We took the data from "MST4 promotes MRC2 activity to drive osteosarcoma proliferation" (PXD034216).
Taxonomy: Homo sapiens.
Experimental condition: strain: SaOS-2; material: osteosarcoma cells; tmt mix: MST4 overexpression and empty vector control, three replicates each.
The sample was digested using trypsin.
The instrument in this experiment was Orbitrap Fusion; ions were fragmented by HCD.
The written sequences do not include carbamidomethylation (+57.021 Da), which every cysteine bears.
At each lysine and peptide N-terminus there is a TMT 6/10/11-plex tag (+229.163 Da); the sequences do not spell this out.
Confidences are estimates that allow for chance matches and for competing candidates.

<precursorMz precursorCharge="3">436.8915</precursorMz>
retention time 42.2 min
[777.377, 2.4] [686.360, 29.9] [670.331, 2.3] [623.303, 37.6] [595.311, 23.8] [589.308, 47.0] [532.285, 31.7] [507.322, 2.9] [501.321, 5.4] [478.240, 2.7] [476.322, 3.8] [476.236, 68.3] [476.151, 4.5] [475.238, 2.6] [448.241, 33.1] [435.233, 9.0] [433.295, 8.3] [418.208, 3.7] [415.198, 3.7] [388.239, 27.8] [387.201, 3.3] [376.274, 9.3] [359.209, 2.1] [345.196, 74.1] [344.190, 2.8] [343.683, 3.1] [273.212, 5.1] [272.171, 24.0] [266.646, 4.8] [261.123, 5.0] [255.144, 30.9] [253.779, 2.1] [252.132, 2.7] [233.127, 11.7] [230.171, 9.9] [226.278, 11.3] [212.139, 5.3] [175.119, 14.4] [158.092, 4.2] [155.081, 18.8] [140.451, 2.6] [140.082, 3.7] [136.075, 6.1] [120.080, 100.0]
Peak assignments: 175.119 (y(1) +R); 272.171 (y(2) +P); 435.233 (y(3) +Y); 532.285 (y(4) +P); 266.646 (y(4)²⁺); 589.308 (y(5) +G); 686.360 (y(6) +P); 343.683 (y(6)²⁺); 345.196 (b(1) +D); 476.236 (b(2) +M); 623.303 (b(3) +F); 777.377 (b(5) +PG); 158.092 (y(1)-NH3); 255.144 (y(2)-NH3); 418.208 (y(3)-NH3); 448.241 (a(2)); 595.311 (a(3)); 155.081 (int. PG); 233.127 (int. PY-CO); 252.132 (int. PGP); 261.123 (int. PY); 415.198 (int. PGPY); 120.080 (immonium F); 136.075 (immonium Y); 230.171 (whole tag)
Assignment: DMFPGPYPR 0.99
Mods: only the fixed ones; Chemical formula: C58[13C]4H90N13[15N]O15S; Share of listed intensity explained: 85%; Backbone bonds with an ion: 8 of 8; From protein: NADH dehydrogenase [ubiquinone] 1 beta subcomplex subunit 8, mitochondrial (NDUFB8, O95169); Location: 35-43; Species: Homo sapiens; Neutral mass: 1307.653 Da